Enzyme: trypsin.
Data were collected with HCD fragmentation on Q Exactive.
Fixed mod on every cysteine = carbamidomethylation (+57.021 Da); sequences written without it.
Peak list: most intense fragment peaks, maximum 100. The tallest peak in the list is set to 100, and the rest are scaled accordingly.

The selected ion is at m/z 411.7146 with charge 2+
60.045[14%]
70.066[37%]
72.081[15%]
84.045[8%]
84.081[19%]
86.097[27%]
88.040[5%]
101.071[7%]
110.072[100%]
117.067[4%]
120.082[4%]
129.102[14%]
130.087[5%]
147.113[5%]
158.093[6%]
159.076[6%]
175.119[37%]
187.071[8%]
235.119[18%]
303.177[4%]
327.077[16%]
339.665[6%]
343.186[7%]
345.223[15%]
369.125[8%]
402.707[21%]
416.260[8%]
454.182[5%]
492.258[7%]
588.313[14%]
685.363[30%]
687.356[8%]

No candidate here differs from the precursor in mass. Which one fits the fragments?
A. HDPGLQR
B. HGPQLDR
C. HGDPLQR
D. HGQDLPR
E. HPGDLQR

Option E. Number of matched b and y ions: 5 for A, 3 for B, 5 for C, 3 for D and 7 for E.

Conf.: 99%
Explained peaks: 110.072 = Imm-H | 70.066 = Imm-P | 175.119 = y1 | 685.363 = y6 | 86.097 = Imm-L/I | 402.707 = precursor-H2O^2 | 235.119 = b2 | 588.313 = y5 | 84.045 = Imm-Q-NH3 | 416.260 = y3 | 343.186 = y6^2 | 101.071 = Imm-Q | 158.093 = y1-NH3 | 88.040 = Imm-D | 303.177 = y2